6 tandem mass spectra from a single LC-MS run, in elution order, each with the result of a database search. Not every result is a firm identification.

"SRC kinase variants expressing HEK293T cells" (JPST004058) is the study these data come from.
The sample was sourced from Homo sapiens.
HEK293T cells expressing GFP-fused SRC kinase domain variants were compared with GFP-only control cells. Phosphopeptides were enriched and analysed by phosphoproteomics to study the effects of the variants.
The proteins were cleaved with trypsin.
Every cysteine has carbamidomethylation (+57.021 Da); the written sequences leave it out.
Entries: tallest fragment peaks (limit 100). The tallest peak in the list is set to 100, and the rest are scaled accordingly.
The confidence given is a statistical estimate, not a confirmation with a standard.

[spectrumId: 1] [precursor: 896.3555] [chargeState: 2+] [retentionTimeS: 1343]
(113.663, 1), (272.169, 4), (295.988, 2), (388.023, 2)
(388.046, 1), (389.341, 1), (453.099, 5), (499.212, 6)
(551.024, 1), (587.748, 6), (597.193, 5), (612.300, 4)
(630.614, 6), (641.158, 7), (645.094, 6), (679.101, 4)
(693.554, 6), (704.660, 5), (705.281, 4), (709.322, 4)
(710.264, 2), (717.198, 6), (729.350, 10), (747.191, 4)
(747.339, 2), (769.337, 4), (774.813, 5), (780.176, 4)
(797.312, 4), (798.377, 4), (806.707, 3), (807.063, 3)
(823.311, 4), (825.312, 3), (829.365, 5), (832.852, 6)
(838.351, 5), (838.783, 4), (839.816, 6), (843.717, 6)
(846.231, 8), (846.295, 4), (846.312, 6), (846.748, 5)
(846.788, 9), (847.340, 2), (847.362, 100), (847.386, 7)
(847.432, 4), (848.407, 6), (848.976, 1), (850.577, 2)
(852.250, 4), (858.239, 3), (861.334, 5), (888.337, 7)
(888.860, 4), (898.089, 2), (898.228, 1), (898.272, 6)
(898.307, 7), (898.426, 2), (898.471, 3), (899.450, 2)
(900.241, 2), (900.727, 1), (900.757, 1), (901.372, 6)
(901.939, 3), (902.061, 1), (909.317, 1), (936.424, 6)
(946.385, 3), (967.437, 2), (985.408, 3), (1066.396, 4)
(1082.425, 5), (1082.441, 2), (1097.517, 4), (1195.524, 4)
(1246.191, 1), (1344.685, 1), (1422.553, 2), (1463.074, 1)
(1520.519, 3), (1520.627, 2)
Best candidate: S[+79.9663]SENVLDEEGGRS[+79.9663]PR, probability 0.60; or SS[+79.9663]ENVLDEEGGRS[+79.9663]PR, probability 0.40
The site of the modification is ambiguous.
Organism: Homo sapiens | Precursor neutral mass: 1790.696 Da
Fragment assignments (top candidate): 272.169 = y2 | 499.212 = b5-H3PO4 | 597.193 = b5 | 612.300 = b6-H3PO4 | 709.322 = y6 | 710.264 = b6 | 769.337 = y13++ | 797.312 = a7 | 825.312 = b7 | 838.351 = y7 | 847.362 = precursor-H3PO4++ | 985.408 = b9-H3PO4 | 1082.425 = y9 | 1097.517 = y10-H3PO4 | 1195.524 = y10 | 1422.553 = b13-H3PO4 | 1520.519 = b13 | 1520.627 = y13-NH3

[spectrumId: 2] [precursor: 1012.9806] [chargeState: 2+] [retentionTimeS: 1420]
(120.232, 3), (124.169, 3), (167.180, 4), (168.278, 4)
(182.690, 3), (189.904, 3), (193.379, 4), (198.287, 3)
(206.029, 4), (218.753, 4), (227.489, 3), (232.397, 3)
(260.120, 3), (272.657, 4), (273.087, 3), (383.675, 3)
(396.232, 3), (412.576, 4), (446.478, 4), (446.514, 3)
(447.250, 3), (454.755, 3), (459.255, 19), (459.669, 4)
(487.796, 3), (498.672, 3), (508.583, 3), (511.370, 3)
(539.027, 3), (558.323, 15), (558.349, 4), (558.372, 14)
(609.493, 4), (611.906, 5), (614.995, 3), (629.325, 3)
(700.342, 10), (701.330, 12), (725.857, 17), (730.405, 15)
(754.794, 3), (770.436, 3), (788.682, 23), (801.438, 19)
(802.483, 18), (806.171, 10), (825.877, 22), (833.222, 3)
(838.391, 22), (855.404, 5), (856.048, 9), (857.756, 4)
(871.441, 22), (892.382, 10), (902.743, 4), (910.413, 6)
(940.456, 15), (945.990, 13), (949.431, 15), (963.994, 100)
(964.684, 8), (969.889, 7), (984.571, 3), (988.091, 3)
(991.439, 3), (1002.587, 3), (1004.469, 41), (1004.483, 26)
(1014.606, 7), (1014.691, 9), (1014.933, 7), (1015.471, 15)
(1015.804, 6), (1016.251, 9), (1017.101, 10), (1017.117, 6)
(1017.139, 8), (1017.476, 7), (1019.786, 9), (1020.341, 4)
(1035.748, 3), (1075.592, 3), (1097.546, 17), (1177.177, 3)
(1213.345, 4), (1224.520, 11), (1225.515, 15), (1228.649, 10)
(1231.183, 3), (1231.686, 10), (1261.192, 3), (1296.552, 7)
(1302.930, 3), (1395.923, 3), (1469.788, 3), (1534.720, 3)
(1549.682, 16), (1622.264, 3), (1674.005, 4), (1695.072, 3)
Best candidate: VSES[+79.9663]EGKLEGQATAVTPNK, probability 0.80; or VS[+79.9663]ESEGKLEGQATAVTPNK, probability 0.05
The site of the modification is ambiguous.
Organism: Homo sapiens | Precursor neutral mass: 2023.947 Da
Fragment assignments (top candidate): 459.255 = y4 | 558.323 = y5 | 730.405 = y7 | 801.438 = y8 | 855.404 = y16++ | 892.382 = b8-H2O | 963.994 = precursor-H3PO4++ | 1004.469 = precursor-NH3++ | 1097.546 = y11-H2O | 1224.520 = b11 | 1225.515 = b11 M+1 | 1228.649 = y12 | 1549.682 = b15-NH3

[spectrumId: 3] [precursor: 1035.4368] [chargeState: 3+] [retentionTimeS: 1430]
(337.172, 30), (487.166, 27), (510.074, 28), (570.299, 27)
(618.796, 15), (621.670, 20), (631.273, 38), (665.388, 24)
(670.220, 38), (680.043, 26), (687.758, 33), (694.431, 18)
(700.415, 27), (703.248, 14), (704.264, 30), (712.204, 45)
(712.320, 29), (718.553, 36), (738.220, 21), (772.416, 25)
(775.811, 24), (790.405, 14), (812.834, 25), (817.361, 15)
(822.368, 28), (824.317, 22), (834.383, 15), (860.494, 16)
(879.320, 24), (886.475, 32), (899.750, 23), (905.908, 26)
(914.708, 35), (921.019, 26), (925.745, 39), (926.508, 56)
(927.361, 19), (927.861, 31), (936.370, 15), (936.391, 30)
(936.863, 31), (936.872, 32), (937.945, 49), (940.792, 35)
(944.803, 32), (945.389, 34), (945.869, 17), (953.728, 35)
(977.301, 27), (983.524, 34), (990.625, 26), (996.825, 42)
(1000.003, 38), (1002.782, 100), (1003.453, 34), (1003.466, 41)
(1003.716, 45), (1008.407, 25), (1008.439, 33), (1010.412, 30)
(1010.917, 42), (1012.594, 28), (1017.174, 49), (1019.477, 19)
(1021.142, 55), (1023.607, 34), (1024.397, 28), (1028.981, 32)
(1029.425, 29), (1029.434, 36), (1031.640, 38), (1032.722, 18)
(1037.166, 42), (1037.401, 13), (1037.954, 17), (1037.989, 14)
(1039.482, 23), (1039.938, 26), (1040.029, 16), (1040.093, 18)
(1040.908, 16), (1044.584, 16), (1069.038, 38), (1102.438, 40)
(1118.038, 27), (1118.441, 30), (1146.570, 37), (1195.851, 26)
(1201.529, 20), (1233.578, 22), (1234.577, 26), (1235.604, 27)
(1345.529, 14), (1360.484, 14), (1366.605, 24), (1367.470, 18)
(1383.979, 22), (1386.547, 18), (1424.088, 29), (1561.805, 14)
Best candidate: EQDNSES[+79.9663]PNGRTS[+79.9663]PLVSQNNEQGSTLR, probability 0.75; or EQDNSES[+79.9663]PNGRT[+79.9663]SPLVSQNNEQGSTLR, probability 0.05
The site of the modification is ambiguous.
Organism: Homo sapiens | Precursor neutral mass: 3103.289 Da
Fragment assignments (top candidate): 703.248 = b6 | 790.405 = y7 | 905.908 = y16++ | 927.361 = b16-H2O++ | 927.861 = b16-NH3++ | 936.370 = b16++ | 936.872 = b16++ M+1 | 1002.782 = precursor-H3PO4+++ | 1003.466 = y18-H2O++ | 1029.434 = precursor-H2O+++ | 1069.038 = y20-H3PO4++ | 1118.038 = y20++ | 1146.570 = y10 | 1201.529 = y21++ | 1233.578 = y11 | 1234.577 = y11 M+1 | 1366.605 = y24++ | 1424.088 = y25++

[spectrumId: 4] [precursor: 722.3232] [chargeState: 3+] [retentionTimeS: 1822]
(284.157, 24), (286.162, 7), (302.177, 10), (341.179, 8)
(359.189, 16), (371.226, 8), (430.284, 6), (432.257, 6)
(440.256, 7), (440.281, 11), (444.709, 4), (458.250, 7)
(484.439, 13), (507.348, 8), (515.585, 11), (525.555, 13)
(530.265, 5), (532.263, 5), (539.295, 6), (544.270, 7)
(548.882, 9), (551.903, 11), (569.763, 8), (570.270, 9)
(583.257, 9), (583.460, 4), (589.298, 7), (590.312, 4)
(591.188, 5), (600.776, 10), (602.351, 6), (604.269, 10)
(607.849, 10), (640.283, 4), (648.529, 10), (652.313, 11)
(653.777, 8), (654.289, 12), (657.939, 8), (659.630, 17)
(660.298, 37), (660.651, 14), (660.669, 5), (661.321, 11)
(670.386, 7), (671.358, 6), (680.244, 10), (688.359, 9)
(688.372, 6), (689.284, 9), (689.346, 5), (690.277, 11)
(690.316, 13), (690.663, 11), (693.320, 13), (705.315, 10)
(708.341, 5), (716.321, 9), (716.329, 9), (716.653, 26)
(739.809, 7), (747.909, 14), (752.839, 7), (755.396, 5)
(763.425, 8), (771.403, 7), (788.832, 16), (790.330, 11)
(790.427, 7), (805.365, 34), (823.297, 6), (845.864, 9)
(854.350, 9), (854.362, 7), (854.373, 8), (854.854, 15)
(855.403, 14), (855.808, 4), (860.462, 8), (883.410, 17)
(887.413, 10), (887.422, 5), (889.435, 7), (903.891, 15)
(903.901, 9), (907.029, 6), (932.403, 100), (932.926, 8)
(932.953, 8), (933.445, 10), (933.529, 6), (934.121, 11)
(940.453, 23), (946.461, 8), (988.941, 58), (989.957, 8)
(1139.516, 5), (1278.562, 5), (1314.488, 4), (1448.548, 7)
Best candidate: STIGVMVTAS[+79.9663]HNPEEDNGVK, probability 0.95; or STIGVMVT[+79.9663]ASHNPEEDNGVK, probability 0.05
The site of the modification is ambiguous.
PTMs: phosphorylation on S10 | Formula: C86H142N25O36PS | Calculated monoisotopic mass: 2163.9508 Da | Organism: Homo sapiens | Precursor neutral mass: 2163.948 Da | Order not shown by the fragments: T8-A9, H11-N12, P13-E14, D16-K20
Fragment assignments (top candidate): 284.157 = b3-H2O | 341.179 = b4-H2O | 359.189 = b4 | 440.256 = b5-H2O | 532.263 = y5 | 569.763 = y10++ | 570.270 = y10++ M+1 | 589.298 = b6 | 604.269 = y11-H3PO4++ | 659.630 = y18+++ | 661.321 = y6 | 688.372 = b7 | 690.316 = y13-H3PO4++ | 693.320 = y19+++ | 716.321 = precursor-H2O+++ | 716.653 = precursor-NH3+++ | 752.839 = b14++ | 771.403 = b8-H2O | 788.832 = y14++ | 805.365 = y15-H3PO4++ | 854.350 = y15++ | 854.854 = y15++ M+1 | 860.462 = b9 | 883.410 = y17-H3PO4++ | 887.413 = y8 | 903.891 = y16++ | 932.403 = y17++ | 988.941 = y18++ | 1278.562 = b12

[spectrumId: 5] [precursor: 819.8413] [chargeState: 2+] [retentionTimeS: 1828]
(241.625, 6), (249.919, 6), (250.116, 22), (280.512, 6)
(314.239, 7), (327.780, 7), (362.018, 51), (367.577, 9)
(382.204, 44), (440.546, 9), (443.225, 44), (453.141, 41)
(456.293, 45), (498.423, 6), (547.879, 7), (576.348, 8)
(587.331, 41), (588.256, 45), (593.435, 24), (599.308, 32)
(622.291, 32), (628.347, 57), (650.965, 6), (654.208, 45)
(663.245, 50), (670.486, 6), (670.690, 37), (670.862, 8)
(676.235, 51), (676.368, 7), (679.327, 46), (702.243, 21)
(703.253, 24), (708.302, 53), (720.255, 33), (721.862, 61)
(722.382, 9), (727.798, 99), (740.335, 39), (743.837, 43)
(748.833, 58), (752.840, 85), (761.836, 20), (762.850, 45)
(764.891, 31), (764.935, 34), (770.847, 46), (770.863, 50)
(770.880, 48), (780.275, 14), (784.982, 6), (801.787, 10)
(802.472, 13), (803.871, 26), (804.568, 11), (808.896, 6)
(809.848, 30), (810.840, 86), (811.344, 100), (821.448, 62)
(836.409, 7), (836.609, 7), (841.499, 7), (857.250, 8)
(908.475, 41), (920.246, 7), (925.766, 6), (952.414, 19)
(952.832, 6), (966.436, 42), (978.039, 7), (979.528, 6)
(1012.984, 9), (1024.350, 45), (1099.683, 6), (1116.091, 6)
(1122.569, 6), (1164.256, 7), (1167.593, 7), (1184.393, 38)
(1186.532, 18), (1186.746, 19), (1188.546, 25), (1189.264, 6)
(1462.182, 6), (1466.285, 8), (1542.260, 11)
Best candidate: SPTS[+79.9663]PT[+79.9663]SPHMPALR, probability 0.25; or S[+79.9663]PTSPT[+79.9663]SPHMPALR, probability 0.20; or S[+79.9663]PTS[+79.9663]PTSPHMPALR, probability 0.15; or SPT[+79.9663]SPT[+79.9663]SPHMPALR, probability 0.10
The site of the modification is ambiguous.
Precursor neutral mass: 1637.668 Da
Fragment assignments (top candidate): 453.141 = b4 | 456.293 = y4 | 587.331 = y5 | 676.235 = b12++ | 720.255 = b7-H3PO4 | 727.798 = y12++ | 770.847 = precursor-H3PO4++ | 810.840 = precursor-H2O++ | 811.344 = precursor-NH3++ | 821.448 = y7 | 908.475 = y8 | 1186.532 = y10

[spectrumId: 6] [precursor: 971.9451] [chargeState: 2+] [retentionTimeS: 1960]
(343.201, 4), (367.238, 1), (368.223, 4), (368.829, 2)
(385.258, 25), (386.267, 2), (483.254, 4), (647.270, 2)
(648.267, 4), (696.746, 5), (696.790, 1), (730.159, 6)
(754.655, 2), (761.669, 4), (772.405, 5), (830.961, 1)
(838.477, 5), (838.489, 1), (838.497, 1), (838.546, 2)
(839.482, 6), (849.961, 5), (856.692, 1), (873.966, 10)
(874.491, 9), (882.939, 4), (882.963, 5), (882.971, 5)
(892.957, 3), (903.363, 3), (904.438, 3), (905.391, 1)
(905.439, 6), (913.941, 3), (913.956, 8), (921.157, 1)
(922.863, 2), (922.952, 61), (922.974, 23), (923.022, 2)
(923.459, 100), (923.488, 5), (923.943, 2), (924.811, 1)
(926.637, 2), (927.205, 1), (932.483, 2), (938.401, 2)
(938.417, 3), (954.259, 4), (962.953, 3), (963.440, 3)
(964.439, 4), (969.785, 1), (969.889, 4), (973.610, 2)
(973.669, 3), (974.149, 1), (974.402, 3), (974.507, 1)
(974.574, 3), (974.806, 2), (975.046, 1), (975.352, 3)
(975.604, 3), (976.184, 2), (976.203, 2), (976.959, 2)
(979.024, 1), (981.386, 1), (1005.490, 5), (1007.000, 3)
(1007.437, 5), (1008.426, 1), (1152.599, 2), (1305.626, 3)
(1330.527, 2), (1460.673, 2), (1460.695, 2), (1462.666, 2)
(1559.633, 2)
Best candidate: TQLS[+79.9663]QGRSS[+79.9663]PQLDPLR, probability 0.50; or TQLSQGRS[+79.9663]S[+79.9663]PQLDPLR, probability 0.20; or T[+79.9663]QLSQGRSS[+79.9663]PQLDPLR, probability 0.15
The site of the modification is ambiguous.
Organism: Homo sapiens | Precursor neutral mass: 1941.876 Da
Fragment assignments (top candidate): 343.201 = b3 | 368.223 = y3-NH3 | 385.258 = y3 | 483.254 = y4-NH3 | 838.477 = y7 | 922.952 = precursor-H3PO4++ | 923.459 = precursor-H3PO4++ M+1 | 938.417 = b8 | 962.953 = precursor-H2O++ | 963.440 = precursor-NH3++ | 1005.490 = y8 | 1007.437 = b9-H3PO4 | 1305.626 = y11 | 1330.527 = b11 | 1460.673 = b13-H3PO4